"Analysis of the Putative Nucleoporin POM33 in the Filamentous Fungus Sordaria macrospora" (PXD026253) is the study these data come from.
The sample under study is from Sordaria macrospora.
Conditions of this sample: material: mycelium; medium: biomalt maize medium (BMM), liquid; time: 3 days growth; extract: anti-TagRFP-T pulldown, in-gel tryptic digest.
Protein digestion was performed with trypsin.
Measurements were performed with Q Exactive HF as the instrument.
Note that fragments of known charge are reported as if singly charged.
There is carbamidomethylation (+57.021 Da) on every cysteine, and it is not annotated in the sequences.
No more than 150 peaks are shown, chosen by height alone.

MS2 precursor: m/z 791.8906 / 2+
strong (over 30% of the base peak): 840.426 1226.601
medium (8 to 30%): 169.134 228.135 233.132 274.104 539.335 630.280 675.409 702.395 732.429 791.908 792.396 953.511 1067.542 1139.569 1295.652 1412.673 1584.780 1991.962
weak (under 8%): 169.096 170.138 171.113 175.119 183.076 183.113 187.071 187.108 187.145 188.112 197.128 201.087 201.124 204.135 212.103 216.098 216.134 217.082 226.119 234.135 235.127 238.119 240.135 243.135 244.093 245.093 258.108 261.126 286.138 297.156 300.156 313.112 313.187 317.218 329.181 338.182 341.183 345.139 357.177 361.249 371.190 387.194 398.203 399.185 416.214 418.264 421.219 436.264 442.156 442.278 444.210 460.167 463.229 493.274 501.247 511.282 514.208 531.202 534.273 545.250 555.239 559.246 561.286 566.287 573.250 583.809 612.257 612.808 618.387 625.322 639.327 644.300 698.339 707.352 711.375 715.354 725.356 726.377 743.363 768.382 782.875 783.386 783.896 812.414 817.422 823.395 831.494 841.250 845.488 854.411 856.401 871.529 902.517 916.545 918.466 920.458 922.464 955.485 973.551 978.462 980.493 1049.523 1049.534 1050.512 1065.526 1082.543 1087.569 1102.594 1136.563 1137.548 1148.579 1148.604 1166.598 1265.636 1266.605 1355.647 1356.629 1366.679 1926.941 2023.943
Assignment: AVGESGEIPLEYYR [confident]
PTMs: none; Monoisotopic mass: 1581.7675 Da; Precursor mass error: -0.5 ppm; Backbone bonds with an ion: 11 of 13; Taxon: Sordaria macrospora; Observed mass: 1581.767 Da; Residues whose order the peaks leave open: A1-V2, G6-E7
Peaks accounted for:
171.113  b2
175.119  y1
187.071  int GE
217.082  int ES
228.135  b3
243.135  int EI
274.104  int GES
286.138  int VGE
300.156  int GEI
329.181  a4
338.182  y2
357.177  b4
416.214  a5
444.210  b5
501.247  y3
561.286  y9-H2O^2+
612.257  b7-H2O
630.280  b7
698.339  y12-NH3^2+
725.356  b8-H2O
743.363  b8
782.875  p-H2O^2+
783.386  p-NH3^2+
812.414  a9
823.395  y6-NH3
840.426  b9
953.511  b10
1065.526  y8-NH3
1082.543  b11
1139.569  y9
1226.601  y10
1355.647  y11
1412.673  y12